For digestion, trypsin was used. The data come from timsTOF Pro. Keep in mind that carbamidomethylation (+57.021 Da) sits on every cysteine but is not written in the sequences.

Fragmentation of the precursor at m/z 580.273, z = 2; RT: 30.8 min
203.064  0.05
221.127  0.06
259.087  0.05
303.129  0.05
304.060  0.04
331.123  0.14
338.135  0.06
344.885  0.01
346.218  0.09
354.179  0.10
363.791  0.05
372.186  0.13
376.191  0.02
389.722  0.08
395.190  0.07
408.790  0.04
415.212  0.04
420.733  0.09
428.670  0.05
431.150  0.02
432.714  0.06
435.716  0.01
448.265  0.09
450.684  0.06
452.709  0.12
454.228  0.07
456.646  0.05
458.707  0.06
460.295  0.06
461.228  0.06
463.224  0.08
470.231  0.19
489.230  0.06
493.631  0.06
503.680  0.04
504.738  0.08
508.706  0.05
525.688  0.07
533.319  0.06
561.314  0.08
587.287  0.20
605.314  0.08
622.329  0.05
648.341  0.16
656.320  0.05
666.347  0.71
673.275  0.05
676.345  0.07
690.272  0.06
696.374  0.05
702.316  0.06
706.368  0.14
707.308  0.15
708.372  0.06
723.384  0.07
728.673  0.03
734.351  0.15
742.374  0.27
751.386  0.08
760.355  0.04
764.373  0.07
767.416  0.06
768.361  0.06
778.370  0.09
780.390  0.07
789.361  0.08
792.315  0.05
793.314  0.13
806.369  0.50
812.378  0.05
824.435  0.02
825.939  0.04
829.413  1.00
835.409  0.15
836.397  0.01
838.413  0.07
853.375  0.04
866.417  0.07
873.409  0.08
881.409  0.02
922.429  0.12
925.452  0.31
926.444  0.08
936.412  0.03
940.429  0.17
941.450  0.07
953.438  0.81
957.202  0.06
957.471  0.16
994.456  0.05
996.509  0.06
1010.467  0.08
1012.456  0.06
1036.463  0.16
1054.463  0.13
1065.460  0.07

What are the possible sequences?
SDQYGRVFTS
ID confidence: 0.99
Other possibilities: n/a

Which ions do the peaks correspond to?
829.413,y7
953.438,b8
666.347,y6
806.369,b7
470.231,y8-H2O^2
940.429,y8-NH3
1036.463,b9-H2O
648.341,y6-H2O
957.471,y8
707.308,b6
331.123,b3
789.361,b7-NH3
690.272,b6-NH3
812.378,y7-NH3
303.129,a3
203.064,b2
415.212,y7^2
936.412,b8-NH3